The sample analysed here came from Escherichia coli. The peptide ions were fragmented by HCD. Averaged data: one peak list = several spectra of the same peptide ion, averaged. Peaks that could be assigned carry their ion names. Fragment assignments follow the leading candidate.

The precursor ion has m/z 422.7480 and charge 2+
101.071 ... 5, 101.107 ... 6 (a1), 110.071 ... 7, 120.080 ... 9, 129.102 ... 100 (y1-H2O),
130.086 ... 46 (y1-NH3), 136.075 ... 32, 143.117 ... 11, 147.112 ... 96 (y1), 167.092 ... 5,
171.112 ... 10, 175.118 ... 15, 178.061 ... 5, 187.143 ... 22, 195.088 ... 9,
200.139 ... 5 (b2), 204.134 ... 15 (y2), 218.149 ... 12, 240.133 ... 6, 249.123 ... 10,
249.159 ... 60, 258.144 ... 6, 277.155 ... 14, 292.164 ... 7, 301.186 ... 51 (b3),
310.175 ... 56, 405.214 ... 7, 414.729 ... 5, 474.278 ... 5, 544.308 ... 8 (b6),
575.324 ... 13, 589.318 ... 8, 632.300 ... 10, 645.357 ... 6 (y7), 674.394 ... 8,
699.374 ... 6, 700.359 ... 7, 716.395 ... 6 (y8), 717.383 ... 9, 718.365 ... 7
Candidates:
* KATSGVPGK 99%
Modifications: none
Formula: C36H65N11O12
Bonds covered: 6 of 8
Protein: ATP synthase subunit a (atpB, P0AB98)
Location: 66-74
Organism: Escherichia coli